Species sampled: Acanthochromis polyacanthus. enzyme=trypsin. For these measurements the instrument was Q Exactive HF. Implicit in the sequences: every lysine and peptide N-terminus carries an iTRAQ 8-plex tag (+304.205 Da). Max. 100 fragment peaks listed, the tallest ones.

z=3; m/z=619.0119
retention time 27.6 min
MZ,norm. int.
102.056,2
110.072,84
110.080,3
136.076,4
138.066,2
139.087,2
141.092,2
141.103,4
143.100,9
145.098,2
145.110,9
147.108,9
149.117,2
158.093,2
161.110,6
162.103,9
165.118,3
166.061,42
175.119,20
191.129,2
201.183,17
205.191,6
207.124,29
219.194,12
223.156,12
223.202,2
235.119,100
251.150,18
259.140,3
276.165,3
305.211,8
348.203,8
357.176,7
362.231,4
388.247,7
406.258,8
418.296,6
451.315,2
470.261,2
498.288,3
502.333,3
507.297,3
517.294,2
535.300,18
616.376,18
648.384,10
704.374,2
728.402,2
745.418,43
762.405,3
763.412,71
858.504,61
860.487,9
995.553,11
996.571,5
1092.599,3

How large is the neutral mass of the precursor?
Evaluating 3 × (m/z − 1.00728) gives 1854.014 Da.

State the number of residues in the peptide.
It has 13 residues.

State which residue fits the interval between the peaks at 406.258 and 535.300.
With a residue mass of 129.043, glutamate (E) matches the gap of 129.042.

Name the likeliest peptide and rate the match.
TELDPHLENLITR 0.99

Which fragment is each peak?
mz,ion
102.056,immonium E
110.072,immonium H
158.093,y1-NH3
175.119,y1
207.124,internal PH-CO
223.156,internal HL-CO
235.119,internal PH
251.150,internal HL
259.140,y2-NH3
276.165,y2
305.211,whole tag
348.203,internal PHL
357.176,internal LEN
406.258,b1
470.261,internal LENL
498.288,y8²⁺
502.333,y4
517.294,b2-H2O
535.300,b2
616.376,y5
648.384,b3
704.374,internal PHLENL
728.402,y6-NH3
745.418,y6
763.412,b4
858.504,y7
995.553,y8
1092.599,y9

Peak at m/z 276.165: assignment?
m/z 276.165 is labelled y2, which refers to the last 2 residues (TR), charge 1+.

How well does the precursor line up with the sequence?
The calculated value is m/z 619.0124, and the resulting error is -0.8 ppm.